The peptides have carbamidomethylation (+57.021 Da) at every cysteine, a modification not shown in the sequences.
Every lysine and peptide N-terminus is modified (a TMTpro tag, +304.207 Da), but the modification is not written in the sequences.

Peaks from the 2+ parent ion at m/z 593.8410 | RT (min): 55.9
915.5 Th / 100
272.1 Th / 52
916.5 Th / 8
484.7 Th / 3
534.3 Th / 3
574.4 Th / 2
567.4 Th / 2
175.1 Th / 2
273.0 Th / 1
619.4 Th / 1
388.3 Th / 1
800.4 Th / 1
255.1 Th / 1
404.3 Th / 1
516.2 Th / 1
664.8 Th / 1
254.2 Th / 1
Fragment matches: 272.1 [y2]; 404.3 [b1]; 574.4 [b3]; 800.4 [b5]; 915.5 [b6]; 254.2 [y2-H2O]; 916.5 [b6+i]
Possible peptides:
* VGLPEDPR	99%
Elemental formula: C46[13C]7H88N12[15N]2O16; Precursor mass error: -0.3 ppm; Explained intensity: 90%; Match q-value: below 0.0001; Observed mass: 1185.667 Da; Stretches of unproven order: G2-L3, P4-E5, P7-R8

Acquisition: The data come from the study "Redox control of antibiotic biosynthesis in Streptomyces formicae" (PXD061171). In terms of species, the sample is from Streptomyces formicae. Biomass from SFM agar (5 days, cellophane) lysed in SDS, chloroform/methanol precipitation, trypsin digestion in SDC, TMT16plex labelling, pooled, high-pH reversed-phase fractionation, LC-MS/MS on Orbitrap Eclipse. Experimental condition: material: whole-cell biomass; medium: SFM agar; time: 5 days growth. Proteins were digested with trypsin. MS instrument: Orbitrap Eclipse | fragmentation: CID. Expect fragment mass errors of up to 0.5 m/z.